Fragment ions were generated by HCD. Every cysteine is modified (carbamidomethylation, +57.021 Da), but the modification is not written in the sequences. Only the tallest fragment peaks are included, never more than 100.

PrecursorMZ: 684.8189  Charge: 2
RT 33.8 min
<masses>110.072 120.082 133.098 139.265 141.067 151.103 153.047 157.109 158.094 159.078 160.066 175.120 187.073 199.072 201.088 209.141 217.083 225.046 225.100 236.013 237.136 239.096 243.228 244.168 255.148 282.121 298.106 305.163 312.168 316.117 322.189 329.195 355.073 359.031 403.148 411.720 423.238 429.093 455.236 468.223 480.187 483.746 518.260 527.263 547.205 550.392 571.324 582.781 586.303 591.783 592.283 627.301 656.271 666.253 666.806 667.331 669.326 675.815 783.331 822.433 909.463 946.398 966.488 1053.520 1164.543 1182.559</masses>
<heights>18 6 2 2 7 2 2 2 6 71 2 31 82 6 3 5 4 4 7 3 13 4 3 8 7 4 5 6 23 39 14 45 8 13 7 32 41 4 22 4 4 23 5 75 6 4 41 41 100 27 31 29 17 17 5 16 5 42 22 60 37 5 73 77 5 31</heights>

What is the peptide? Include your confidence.
DAESGSHVYTFR (prob. 0.99)

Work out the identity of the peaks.
imm. H	110.072
imm. F	120.082
y1-H2O	157.109
y1-NH3	158.094
a2	159.078
y1	175.120
b2	187.073
ES-H2O internal	199.072
AE internal	201.088
HV-CO internal	209.141
ES internal	217.083
SH internal	225.100
HV internal	237.136
GSH internal	282.121
b3-H2O	298.106
y2-NH3	305.163
b3	316.117
y2	322.189
b4	403.148
y6^2	411.720
y3	423.238
y7^2	455.236
y8^2	483.746
y9-H2O^2	518.260
y9^2	527.263
b6	547.205
y10-H2O^2	582.781
y4	586.303
y10^2	591.783
y10^2 iso1	592.283
y11^2	627.301
b7-H2O	666.253
precursor-H2O^2	675.815
b8	783.331
y6	822.433
y7	909.463
b9	946.398
y8	966.488
y9	1053.520
y10-H2O	1164.543
y10	1182.559

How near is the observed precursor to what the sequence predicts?
The expected m/z is 684.8126, making the error +9.2 ppm.

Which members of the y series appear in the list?
y1, y2, y3, y4, y6, y7, y8, y9, y10 and y11.